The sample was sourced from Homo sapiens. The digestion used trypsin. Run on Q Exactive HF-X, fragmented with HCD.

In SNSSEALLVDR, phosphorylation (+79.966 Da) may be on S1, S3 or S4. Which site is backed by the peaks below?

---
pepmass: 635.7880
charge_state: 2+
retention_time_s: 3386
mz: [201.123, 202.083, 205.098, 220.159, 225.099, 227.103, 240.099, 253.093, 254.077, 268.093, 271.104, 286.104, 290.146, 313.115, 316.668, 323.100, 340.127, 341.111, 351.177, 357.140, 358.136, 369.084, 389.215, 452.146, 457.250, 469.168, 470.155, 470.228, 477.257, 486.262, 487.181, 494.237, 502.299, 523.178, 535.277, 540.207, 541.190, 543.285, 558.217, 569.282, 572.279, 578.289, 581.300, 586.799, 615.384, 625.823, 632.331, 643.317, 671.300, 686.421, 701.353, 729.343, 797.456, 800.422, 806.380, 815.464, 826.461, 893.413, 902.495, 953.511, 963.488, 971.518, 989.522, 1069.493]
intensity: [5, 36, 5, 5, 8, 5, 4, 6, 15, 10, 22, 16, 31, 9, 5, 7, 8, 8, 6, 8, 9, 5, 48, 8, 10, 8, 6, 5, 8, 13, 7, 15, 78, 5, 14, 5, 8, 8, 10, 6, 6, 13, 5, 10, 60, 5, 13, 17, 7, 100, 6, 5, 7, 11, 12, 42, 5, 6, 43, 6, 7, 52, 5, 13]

With the modification on S3 there is a fit to b3 at 369.084 and y8 at 902.495; with it on S4 there is not. Fits S3, not S1: b2 at 202.083 and y9 at 1069.493. Position of the modification: S3. Written out: SNS[Phospho]SEALLVDR.

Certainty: near certain
Marked peaks: {"b2": 202.083, "b3-H3PO4": 271.104, "y2": 290.146, "b4-H3PO4": 358.136, "b3": 369.084, "y3": 389.215, "y9-H3PO4++": 486.262, "b5-H3PO4": 487.181, "y4": 502.299, "y10-H3PO4++": 543.285, "b6-H3PO4": 558.217, "parent-H3PO4++": 586.799, "y5": 615.384, "b7-H3PO4": 671.300, "y6": 686.421, "y7-H2O": 797.456, "y7": 815.464, "y8": 902.495, "y9-H3PO4": 971.518, "y9": 1069.493}